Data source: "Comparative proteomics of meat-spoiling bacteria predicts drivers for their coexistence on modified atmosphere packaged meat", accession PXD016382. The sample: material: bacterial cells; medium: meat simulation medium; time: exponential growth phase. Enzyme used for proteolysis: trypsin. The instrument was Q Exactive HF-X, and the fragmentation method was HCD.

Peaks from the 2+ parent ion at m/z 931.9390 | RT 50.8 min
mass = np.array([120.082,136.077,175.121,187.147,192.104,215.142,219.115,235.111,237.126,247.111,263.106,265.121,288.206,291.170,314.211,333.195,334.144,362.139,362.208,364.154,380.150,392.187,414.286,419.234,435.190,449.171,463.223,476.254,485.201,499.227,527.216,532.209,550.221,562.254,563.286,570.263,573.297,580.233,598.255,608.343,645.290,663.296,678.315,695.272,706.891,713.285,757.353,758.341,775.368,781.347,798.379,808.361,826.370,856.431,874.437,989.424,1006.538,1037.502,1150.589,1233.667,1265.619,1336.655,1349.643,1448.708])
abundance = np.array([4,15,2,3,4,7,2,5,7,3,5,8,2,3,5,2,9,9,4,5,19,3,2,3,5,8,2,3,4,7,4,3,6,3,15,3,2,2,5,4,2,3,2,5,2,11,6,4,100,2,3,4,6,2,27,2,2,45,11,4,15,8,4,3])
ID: YTDFADIYVPDSNAGSK - 99%
Modifications: none; Formula: C83H119N19O30; Precursor error: +14.2 ppm; Explained intensity: 84%; Cleavages seen: 13 of 16; From protein: Uncharacterized protein (C122C_1368, A0A9Q3SWC9); Residues: 20-36; Taxon: Leuconostoc gasicomitatum; Observed mass: 1861.863 Da; Order not shown by the fragments: Y1-T2, G15-K17
Peaks accounted for: Imm-F (120.08); Imm-Y (136.08); int(FA) (219.12); int(DF-CO) (235.11); a2 (237.13); b2-H2O (247.11); int(DF) (263.11); b2 (265.12); y3 (291.17); int(DFA) (334.14); b3-H2O (362.14); y4 (362.21); int(TDF) (364.15); b3 (380.15); int(DIY) (392.19); int(TDFA) (435.19); int(DFAD) (449.17); int(ADIY) (463.22); y5 (476.25); a4 (499.23); b4 (527.22); y6 (563.29); a5 (570.26); b5 (598.26); y7 (678.32); b6-H2O (695.27); b6 (713.29); y8-H2O (757.35); y8-NH3 (758.34); y8 (775.37); a7 (798.38); b7-H2O (808.36); b7 (826.37); y9-H2O (856.43); y9 (874.44); y10 (1037.50); y11 (1150.59); y12 (1265.62); y13 (1336.66)